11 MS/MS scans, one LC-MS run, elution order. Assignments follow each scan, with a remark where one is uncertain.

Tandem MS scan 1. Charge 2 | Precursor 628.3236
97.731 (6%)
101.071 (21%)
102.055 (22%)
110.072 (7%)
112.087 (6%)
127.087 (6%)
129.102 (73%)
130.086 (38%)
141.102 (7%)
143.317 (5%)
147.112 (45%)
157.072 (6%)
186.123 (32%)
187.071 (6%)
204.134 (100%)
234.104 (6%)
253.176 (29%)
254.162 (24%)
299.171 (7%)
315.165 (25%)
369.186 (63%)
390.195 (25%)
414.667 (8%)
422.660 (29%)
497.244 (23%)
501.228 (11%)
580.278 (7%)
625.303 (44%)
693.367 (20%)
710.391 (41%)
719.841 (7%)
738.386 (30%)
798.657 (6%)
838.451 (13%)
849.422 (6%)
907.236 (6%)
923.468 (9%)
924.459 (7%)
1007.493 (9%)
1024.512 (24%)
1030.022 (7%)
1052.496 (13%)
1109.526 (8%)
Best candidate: no peptide assigned

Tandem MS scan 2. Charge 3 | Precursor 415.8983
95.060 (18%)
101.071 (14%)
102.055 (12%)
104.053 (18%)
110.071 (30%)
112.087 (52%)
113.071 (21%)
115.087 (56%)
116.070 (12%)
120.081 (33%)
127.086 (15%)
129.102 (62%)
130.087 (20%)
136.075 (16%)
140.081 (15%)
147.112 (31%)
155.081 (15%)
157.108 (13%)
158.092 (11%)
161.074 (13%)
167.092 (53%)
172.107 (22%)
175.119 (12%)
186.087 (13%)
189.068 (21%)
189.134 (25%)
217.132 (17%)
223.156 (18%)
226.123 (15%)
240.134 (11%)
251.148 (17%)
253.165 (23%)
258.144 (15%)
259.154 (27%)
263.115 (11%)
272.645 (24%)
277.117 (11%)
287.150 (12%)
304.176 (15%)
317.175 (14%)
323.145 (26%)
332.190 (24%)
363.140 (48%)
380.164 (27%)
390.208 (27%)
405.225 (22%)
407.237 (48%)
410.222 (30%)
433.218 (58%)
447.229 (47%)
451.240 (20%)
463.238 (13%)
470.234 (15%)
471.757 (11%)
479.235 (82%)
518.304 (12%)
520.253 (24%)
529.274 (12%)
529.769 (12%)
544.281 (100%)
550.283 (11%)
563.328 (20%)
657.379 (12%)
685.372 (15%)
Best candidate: RFELRPGSGGR[Methyl] (moderate)
Peaks accounted for:
- 102.055: immonium E
- 112.087: immonium R-NH3
- 120.081: immonium F
- 172.107: y1-NH3
- 189.134: y1
- 272.645: y6^2+
- 287.150: b2-NH3
- 304.176: b2
- 390.208: y4
- 405.225: a3
- 407.237: y8^2+
- 410.222: prec-NH3^3+
- 433.218: b3
- 447.229: y5
- 471.757: y9^2+
- 529.274: b10^2+
- 544.281: y6
- 685.372: b5-NH3

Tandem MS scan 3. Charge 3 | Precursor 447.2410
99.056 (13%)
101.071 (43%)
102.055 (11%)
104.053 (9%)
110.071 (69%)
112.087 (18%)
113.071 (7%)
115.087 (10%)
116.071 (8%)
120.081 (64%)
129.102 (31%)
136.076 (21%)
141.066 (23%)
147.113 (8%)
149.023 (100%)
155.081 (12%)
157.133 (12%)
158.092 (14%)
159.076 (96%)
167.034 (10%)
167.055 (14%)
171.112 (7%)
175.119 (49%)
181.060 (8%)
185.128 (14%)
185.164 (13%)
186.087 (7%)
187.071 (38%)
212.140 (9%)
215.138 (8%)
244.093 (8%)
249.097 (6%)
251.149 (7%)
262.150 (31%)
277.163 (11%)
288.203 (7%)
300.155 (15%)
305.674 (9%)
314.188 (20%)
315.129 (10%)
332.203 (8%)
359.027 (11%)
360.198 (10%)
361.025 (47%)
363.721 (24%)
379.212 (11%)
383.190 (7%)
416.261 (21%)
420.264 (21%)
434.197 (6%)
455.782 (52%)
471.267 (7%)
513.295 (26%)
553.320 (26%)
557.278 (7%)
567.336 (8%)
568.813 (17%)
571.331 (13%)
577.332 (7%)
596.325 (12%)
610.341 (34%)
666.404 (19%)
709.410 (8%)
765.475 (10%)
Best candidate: DAQDALVPR[Methyl]GQR (high)
Peaks accounted for:
- 101.071: immonium Q
- 112.087: immonium R-NH3
- 158.092: y1-NH3
- 159.076: a2
- 175.119: y1
- 187.071: b2
- 300.155: int. DAL
- 305.674: y5-NH3^2+
- 314.188: y5^2+
- 315.129: b3
- 360.198: y3
- 363.721: y6^2+
- 420.264: y7^2+
- 455.782: y8^2+
- 513.295: y9^2+
- 568.813: y10-NH3^2+
- 610.341: y5-NH3
- 709.410: y6-NH3

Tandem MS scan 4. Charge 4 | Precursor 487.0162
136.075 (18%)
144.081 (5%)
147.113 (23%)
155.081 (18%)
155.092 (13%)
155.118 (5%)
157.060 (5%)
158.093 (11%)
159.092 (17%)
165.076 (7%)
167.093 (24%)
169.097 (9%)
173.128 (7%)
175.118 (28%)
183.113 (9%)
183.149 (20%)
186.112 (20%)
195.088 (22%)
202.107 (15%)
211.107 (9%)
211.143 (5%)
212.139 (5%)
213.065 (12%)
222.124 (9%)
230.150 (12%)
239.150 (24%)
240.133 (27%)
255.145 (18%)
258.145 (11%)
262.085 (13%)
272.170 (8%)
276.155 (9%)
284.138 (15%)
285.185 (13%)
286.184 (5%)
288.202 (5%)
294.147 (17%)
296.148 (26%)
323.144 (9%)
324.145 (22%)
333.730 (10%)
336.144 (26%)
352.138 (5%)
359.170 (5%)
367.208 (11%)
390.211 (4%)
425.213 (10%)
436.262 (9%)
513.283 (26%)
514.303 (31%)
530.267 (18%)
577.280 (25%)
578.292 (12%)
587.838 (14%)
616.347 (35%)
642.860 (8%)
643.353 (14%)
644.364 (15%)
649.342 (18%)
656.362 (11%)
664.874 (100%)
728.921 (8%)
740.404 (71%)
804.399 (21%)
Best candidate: GGM[Oxidation]VQKPGFGVGR[Methyl]GITTPR (high)
Peaks accounted for:
- 158.093: y1-NH3
- 175.118: y1
- 255.145: y2-NH3
- 262.085: b3
- 272.170: y2
- 359.170: int. PGFG
- 425.213: b5-CH4SO
- 436.262: y8^2+
- 514.303: y10^2+
- 587.838: y11^2+
- 616.347: y12^2+
- 656.362: y13-NH3^2+
- 664.874: y13^2+
- 728.921: y14^2+

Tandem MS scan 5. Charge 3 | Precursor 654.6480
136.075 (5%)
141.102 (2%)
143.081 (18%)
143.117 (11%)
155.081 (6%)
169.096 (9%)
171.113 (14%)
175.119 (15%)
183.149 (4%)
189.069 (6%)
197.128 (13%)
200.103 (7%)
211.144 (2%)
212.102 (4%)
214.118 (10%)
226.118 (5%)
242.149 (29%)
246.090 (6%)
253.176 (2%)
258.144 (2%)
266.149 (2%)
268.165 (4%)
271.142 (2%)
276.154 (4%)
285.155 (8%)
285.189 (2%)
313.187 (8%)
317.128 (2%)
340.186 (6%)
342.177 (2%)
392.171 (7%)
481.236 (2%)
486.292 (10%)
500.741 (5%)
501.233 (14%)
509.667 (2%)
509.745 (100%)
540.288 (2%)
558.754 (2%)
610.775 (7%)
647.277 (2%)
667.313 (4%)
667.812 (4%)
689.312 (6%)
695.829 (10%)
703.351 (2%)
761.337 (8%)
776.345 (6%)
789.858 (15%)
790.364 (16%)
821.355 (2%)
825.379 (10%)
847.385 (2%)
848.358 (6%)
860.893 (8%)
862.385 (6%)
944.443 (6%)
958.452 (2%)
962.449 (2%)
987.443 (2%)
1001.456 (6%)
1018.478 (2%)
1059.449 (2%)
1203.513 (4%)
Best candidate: AAVAAGMGLSDGPASSGR[Methyl]GC[Carbamidomethyl]R (high)
Peaks accounted for:
- 141.102: int. PA-CO
- 143.081: b2
- 143.117: int. AV-CO
- 155.081: int. GP
- 169.096: int. PA
- 171.113: int. AV
- 175.119: y1
- 189.069: int. GM
- 200.103: int. AAG
- 226.118: int. GPA
- 242.149: b3
- 246.090: int. GMG
- 258.144: int. GLS
- 313.187: b4
- 317.128: int. AGMG
- 392.171: y3
- 481.236: y9^2+
- 500.741: y10-H2O^2+
- 501.233: y10-NH3^2+
- 509.745: y10^2+
- 558.754: y11-NH3^2+
- 610.775: y12^2+
- 667.313: y13^2+
- 667.812: y13^2+ 13C
- 689.312: y6-NH3
- 695.829: y14^2+
- 761.337: y15^2+
- 776.345: y7-NH3
- 789.858: y16^2+
- 790.364: y16^2+ 13C
- 825.379: y17^2+
- 847.385: y8-NH3
- 860.893: y18^2+
- 944.443: b11
- 1001.456: b12
- 1018.478: y10
- 1203.513: y12-NH3

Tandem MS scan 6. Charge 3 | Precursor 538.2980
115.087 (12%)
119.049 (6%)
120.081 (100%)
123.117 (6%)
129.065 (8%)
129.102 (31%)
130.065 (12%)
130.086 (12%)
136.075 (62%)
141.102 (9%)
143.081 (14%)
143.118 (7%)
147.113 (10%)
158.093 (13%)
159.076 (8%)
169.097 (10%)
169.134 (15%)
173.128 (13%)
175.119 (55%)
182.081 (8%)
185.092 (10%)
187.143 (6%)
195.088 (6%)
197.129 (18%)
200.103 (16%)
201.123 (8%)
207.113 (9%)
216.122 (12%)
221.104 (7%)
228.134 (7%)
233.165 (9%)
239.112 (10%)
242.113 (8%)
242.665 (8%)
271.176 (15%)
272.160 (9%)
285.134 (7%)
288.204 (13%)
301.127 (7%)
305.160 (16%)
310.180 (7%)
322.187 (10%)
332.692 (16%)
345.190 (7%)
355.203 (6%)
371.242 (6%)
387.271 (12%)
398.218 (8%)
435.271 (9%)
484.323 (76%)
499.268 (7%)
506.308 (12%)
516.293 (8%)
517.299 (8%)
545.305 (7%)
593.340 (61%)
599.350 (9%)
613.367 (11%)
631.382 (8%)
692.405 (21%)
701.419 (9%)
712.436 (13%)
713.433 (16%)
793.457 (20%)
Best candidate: [Carbamidomethyl]-KKGSSFQTVSALFR (low); alternatively KK[Carbamidomethyl]GSSFQTVSALFR (very low)
The fragments leave the site open.
Peaks accounted for for the leading candidate:
- 120.081: immonium F
- 158.093: y1-NH3
- 175.119: y1
- 272.160: int. SAL
- 305.160: y2-NH3
- 322.187: y2
- 371.242: b3
- 435.271: y3
- 506.308: y4
- 545.305: b5
- 593.340: y5
- 692.405: y6
- 793.457: y7

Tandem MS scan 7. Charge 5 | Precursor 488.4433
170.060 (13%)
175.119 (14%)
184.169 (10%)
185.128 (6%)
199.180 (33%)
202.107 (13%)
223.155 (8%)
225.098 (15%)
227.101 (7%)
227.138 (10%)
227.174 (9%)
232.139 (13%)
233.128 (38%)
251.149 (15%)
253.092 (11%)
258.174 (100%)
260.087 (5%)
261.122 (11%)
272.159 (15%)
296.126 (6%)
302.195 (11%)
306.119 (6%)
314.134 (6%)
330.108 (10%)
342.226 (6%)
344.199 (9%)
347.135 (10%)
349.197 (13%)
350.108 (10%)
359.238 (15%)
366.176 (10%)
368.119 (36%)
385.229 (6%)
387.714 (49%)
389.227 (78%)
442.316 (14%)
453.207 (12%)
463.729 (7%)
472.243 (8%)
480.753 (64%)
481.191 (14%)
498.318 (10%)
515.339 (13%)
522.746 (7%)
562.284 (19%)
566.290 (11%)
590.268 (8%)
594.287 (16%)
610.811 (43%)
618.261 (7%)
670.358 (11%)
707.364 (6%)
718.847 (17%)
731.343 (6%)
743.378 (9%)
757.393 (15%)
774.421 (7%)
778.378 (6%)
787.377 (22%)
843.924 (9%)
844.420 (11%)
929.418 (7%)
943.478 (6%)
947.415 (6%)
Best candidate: SALLDDHLHSEPYWSGDLR[Methyl]GR (high)
Peaks accounted for:
- 175.119: y1
- 185.128: int. AL
- 199.180: int. LL-CO
- 223.155: int. HL-CO
- 225.098: int. HS
- 227.101: int. EP
- 227.174: int. LL
- 232.139: y2
- 233.128: int. PY-CO
- 251.149: int. HL
- 253.092: int. DH
- 258.174: y4^2+
- 260.087: int. SGD
- 261.122: int. PY
- 272.159: b3
- 296.126: int. SEP-H2O
- 314.134: int. SEP
- 344.199: y6^2+
- 366.176: int. DHL
- 368.119: int. DDH
- 385.229: y3-NH3
- 387.714: y7^2+
- 472.243: y8-NH3^2+
- 480.753: y8^2+
- 498.318: y4-NH3
- 515.339: y4
- 562.284: y9^2+
- 610.811: y10^2+
- 670.358: y6-NH3
- 718.847: y12^2+
- 757.393: y7-NH3
- 774.421: y7
- 778.378: y13-H2O^2+
- 787.377: y13^2+
- 843.924: y14^2+
- 844.420: y14^2+ 13C
- 943.478: y8-NH3

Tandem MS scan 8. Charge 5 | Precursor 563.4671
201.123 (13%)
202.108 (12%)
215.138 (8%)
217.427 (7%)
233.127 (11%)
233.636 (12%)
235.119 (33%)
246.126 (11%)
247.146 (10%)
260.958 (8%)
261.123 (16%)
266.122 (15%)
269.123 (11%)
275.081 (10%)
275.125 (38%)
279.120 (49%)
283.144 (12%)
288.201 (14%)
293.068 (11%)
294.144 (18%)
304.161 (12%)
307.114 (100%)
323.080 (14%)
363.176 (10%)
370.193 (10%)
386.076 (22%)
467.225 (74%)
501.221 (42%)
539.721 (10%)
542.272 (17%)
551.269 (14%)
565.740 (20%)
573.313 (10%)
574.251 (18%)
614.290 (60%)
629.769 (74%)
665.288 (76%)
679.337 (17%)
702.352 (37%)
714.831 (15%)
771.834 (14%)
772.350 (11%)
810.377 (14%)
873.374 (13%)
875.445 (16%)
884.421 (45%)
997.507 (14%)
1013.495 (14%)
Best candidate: HHLTSC[Carbamidomethyl]HQEQAVNC[Carbamidomethyl]LLGNVFYER with an M+1 precursor (very high)
Peaks accounted for:
- 215.138: int. LT
- 266.122: int. HQ
- 275.081: int. NC[Carbamidomethyl]
- 275.125: b2
- 304.161: y2
- 370.193: b3-H2O
- 467.225: y3
- 501.221: b8^2+
- 565.740: b9^2+
- 614.290: y4
- 629.769: b10^2+
- 665.288: b11^2+
- 714.831: b12^2+
- 771.834: b13^2+
- 810.377: y6-NH3
- 873.374: b7
- 884.421: y7
- 997.507: y8

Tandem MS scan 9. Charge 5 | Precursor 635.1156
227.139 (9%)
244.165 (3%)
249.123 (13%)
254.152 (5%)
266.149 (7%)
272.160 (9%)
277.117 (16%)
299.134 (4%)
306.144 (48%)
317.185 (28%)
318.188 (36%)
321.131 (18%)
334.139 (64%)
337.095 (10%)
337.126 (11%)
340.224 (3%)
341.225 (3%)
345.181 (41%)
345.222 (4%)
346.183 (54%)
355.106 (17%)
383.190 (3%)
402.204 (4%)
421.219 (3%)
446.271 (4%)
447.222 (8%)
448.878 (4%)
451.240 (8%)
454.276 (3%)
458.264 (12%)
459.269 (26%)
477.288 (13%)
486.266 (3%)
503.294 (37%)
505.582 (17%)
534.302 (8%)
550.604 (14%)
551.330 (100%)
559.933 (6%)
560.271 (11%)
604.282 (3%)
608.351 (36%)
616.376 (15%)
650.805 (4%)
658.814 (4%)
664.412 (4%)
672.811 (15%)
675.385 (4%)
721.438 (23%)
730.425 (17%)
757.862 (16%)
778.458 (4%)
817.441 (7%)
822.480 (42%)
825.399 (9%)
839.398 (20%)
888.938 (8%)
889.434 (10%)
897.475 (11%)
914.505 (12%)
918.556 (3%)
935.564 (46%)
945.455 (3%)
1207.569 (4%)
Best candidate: SKNYEFMWNPHLGYILTC[Carbamidomethyl]PSNLGTGLR with an M+3 precursor (high)
Peaks accounted for:
- 345.222: y3
- 446.271: y4
- 486.266: y5-NH3
- 503.294: y5
- 604.282: b5-H2O
- 616.376: y6
- 730.425: y7
- 817.441: y8
- 889.434: b22^3+
- 897.475: y9-NH3
- 914.505: y9

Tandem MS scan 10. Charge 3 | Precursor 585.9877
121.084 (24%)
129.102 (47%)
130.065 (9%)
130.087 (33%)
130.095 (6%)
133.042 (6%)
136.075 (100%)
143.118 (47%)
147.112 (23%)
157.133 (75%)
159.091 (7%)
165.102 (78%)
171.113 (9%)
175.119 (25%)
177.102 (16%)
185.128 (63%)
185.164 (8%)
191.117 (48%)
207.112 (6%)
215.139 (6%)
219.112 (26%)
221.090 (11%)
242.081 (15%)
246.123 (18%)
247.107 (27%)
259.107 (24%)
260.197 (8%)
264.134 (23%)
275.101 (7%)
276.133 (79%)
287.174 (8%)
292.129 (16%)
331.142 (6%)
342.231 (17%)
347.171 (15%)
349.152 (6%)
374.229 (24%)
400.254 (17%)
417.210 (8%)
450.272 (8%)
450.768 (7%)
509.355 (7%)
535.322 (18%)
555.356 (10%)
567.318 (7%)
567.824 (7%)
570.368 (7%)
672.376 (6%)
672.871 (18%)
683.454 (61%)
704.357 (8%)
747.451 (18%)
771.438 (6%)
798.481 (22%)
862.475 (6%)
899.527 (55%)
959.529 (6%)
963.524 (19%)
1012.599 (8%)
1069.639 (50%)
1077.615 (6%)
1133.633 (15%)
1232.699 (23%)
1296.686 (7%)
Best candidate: IAFQYGITDLR[Methyl]GM[Oxidation]LK (high)
Peaks accounted for:
- 129.102: y1-H2O
- 130.087: y1-NH3
- 136.075: immonium Y
- 147.112: y1
- 157.133: a2
- 185.128: b2
- 260.197: y2
- 342.231: y6-CH4SO^2+
- 347.171: int. AFQ
- 349.152: int. QYG
- 374.229: y6^2+
- 400.254: y4-CH4SO
- 535.322: y10-CH4SO^2+
- 567.318: y10^2+
- 567.824: y10^2+ 13C
- 570.368: y5-CH4SO
- 683.454: y6-CH4SO
- 747.451: y6
- 798.481: y7-CH4SO
- 862.475: y7
- 899.527: y8-CH4SO
- 963.524: y8
- 1069.639: y10-CH4SO
- 1133.633: y10
- 1232.699: y11-CH4SO
- 1296.686: y11

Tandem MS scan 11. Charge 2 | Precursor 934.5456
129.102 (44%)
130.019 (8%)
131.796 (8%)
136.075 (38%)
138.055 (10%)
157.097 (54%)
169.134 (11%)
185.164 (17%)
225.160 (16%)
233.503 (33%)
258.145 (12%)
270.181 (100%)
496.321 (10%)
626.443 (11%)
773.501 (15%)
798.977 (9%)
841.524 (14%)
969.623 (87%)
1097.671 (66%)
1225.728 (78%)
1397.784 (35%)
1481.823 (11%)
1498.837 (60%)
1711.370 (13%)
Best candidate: GVLVTGDGAGAPVFLRPLK with an M+1 precursor (very high)
Peaks accounted for:
- 129.102: a2
- 157.097: b2
- 258.145: int. VTG
- 270.181: b3
- 496.321: y4-NH3
- 773.501: y6
- 969.623: y8
- 1097.671: y10
- 1225.728: y12
- 1397.784: y14
- 1498.837: y15

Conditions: The sample was obtained from Mus musculus. Urea lysis with sonication, reduction/alkylation, trypsin digestion, C18 desalting; high pH SCX fractions (3 elutions) or PTMScan MMA/ADMA/SDMA immunoaffinity enrichment; nanoLC C18 reversed-phase, positive-mode DDA top-10 on Orbitrap. Sample conditions: material: quadriceps muscle; genotype: CARM1 muscle knockout; extract: monomethyl arginine immunoaffinity enrichment. Digestion protease: trypsin. Mass spectrometer Q Exactive HF, fragmentation HCD.